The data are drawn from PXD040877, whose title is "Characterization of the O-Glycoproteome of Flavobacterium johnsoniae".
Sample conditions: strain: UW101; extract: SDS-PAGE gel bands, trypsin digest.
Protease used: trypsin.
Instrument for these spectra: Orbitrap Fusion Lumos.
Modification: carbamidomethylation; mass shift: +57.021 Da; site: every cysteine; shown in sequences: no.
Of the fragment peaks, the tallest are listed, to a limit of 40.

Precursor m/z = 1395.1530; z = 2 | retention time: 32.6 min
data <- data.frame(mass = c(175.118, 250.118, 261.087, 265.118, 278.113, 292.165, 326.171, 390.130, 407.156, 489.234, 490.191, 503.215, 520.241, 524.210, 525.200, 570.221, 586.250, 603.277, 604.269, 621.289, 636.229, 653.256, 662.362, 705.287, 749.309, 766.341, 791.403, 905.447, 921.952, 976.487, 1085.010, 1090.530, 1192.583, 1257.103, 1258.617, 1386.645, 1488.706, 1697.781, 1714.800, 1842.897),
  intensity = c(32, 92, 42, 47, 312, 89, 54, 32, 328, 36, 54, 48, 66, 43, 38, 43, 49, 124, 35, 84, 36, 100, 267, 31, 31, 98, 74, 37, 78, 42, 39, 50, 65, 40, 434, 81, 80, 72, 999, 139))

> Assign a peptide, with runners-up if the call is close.
NYEITYYKPETEPANANEPNYIR [99%]

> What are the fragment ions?
y1+ 175.118 | a2+ 250.118 | b2-NH3+ 261.087 | int. TY 265.118 | b2+ 278.113 | int. YK 292.165 | b3-NH3+ 390.130 | b3+ 407.156 | b4-NH3+ 503.215 | b4+ 520.241 | b5-H2O+ 603.277 | b5+ 621.289 | y5+ 662.362 | y6+ 791.403 | y7+ 905.447 | y16++ 921.952 | y8+ 976.487 | y18++ 1085.010 | y9+ 1090.530 | y11+ 1258.617 | p-NH3++ 1386.645 | y13+ 1488.706 | y15-NH3+ 1697.781 | y15+ 1714.800 | y16+ 1842.897

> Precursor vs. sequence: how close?
The theoretical m/z is 1395.1563, which gives an error of -2.4 ppm.

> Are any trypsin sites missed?
Zero.

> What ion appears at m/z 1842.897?
m/z 1842.897 is identified as y16+, representing the last 16 residues (KPETEPANANEPNYIR), charge 1+.

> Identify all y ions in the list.
y1, y5, y6, y7, y8, y9, y11, y13, y15, y16 and y18.